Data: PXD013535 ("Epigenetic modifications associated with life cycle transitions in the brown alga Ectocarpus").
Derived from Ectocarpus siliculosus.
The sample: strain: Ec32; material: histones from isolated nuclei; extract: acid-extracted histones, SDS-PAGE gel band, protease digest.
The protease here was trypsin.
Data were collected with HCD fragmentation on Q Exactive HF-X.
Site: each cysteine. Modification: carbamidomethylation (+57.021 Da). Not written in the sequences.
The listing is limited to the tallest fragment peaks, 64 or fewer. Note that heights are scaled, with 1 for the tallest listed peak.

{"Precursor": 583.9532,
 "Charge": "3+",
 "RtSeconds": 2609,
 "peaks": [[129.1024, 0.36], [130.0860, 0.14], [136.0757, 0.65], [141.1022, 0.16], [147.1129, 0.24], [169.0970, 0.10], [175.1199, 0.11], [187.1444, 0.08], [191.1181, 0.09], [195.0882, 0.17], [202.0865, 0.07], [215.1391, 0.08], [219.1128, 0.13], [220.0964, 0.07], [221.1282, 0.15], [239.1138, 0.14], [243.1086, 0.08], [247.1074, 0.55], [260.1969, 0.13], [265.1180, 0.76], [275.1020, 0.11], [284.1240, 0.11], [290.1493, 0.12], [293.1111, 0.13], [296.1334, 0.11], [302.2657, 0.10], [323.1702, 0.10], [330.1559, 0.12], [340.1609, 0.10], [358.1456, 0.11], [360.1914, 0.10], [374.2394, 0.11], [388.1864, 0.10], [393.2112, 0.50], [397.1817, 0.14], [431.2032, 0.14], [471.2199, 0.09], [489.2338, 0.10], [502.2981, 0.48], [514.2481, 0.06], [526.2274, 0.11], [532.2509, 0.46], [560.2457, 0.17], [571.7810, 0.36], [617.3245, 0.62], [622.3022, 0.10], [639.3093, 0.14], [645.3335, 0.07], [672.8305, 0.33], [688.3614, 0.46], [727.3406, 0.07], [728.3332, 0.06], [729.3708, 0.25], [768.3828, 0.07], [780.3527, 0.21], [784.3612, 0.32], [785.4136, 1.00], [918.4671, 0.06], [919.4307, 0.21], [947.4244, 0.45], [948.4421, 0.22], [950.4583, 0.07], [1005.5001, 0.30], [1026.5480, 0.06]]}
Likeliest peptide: EYITTHGYPADGANLK
Confidence in the match: 0.99
PTMs: none | Chemical formula: C78H116N20O26 | Calculated monoisotopic mass: 1748.8370 Da | Backbone bonds with an ion: 12 of 15 | From protein: Metacaspase (Esi_0024_0077, D8LJ59) | Location: 194-209 | Taxon: Ectocarpus siliculosus | Measured neutral mass: 1748.838 Da | Stretches of unproven order: E1-Y2, G7-Y8, G12-A13
Peak identities: 129.1024 -> y1-H2O; 130.0860 -> y1-NH3; 136.0757 -> imm Y; 141.1022 -> int. PA-CO; 147.1129 -> y1; 169.0970 -> int. PA; 187.1444 -> int. IT-CO; 195.0882 -> int. HG; 215.1391 -> int. IT; 239.1138 -> int. TH; 243.1086 -> int. GAN; 260.1969 -> y2; 265.1180 -> a2; 275.1020 -> b2-H2O; 284.1240 -> int. PAD; 293.1111 -> b2; 296.1334 -> int. THG; 340.1609 -> int. TTH; 374.2394 -> y3; 388.1864 -> b3-H2O; 393.2112 -> y8^2+; 397.1817 -> int. TTHG; 489.2338 -> b4-H2O; 502.2981 -> y5; 526.2274 -> int. PADGAN; 571.7810 -> y11^2+; 617.3245 -> y6; 622.3022 -> y12^2+; 672.8305 -> y13^2+; 688.3614 -> y7; 727.3406 -> b6-H2O; 729.3708 -> y14^2+; 768.3828 -> y8-NH3; 784.3612 -> b7-H2O; 785.4136 -> y8; 947.4244 -> b8-H2O; 1005.5001 -> y10